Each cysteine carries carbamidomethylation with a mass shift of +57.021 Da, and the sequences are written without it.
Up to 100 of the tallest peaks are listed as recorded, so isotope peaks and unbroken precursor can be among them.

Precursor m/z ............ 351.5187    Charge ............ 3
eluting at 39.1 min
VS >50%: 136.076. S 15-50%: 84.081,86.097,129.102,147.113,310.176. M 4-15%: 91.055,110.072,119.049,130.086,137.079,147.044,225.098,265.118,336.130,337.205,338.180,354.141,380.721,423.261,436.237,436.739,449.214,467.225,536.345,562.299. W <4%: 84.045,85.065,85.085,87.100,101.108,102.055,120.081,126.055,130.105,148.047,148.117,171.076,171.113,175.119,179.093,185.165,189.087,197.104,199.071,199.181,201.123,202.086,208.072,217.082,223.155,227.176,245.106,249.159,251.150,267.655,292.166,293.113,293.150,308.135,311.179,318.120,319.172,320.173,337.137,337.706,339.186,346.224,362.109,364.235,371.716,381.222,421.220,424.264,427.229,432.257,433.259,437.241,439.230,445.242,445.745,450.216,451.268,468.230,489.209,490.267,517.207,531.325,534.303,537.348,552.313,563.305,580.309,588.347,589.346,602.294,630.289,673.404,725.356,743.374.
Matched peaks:
- y1 +K, 147.113
- y2 +Y, 310.176
- y3 +I, 423.261
- y4 +L, 536.345
- y5 +H, 673.404
- y5++, 337.205
- y6++ +S, 380.721
- y7++ +E, 445.242
- b2 +YE, 293.113
- b4 +SH, 517.207
- b5 +L, 630.289
- b6 +I, 743.374
- y1-H2O, 129.102
- y1-NH3, 130.086
- y2-H2O, 292.166
- y2-NH3, 293.150
- y6-H2O++, 371.716
- y7-H2O++, 436.237
- b6-H2O, 725.356
- a2, 265.118
- a4, 489.209
- a5, 602.294
- internal-ES-CO, 189.087
- internal-SH-CO, 197.104
- internal-ES-H2O, 199.071
- internal-LI-CO, 199.181
- internal-ES, 217.082
- internal-HL-CO, 223.155
- internal-SH, 225.098
- internal-LI, 227.176
- internal-HL, 251.150
- internal-SHL-H2O, 320.173
- internal-ESH-H2O, 336.130
- internal-SHL, 338.180
- internal-ESH, 354.141
- internal-HLI, 364.235
- internal-SHLI, 451.268
- internal-ESHL, 467.225
- Imm-E-H2O, 84.045
- Imm-K-NH3, 84.081
- Imm-L/I, 86.097
- Imm-K, 101.108
- Imm-E, 102.055
- Imm-H, 110.072
- Imm-Y, 136.076
- Imm-K-NH3 M+1, 85.085
- Imm-L/I M+1, 87.100
- y1-H2O M+1, 130.105
- Imm-Y M+1, 137.079
- y1 M+1, 148.117
- y2 M+1, 311.179
- y5++ M+1, 337.706
- internal-SHL M+1, 339.186
- y6++ M+1, 381.222
- y3 M+1, 424.264
- y7-H2O++ M+1, 436.739
- y7-H2O++ M+2, 437.241
- y7++ M+1, 445.745
- internal-ESHL M+1, 468.230
- y4 M+1, 537.348
Putative peptide: YESHLIYK
Probability: 99%
Competing matches: none close
Calculated monoisotopic mass: 1051.5338 Da; Mass error: +0.4 ppm; Share of listed intensity explained: 79%; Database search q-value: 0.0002; Protein's organism: Segatella baroniae; Observed mass: 1051.534 Da
Another precursor seems to contribute: LGVIGSR/2 at m/z 351.22, with b2 171.113, y1 175.119, y3 319.172, y4 432.257, y5 531.325, y6 588.347

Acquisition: This sample is of Segatella baroniae B14 origin. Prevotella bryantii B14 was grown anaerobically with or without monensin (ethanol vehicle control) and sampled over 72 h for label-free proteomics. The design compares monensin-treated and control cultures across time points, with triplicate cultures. Experimental condition: strain: B14; material: cells; medium: M2-B. The protease here was trypsin. Peptides were fragmented with HCD and the spectra were recorded on Q Exactive HF.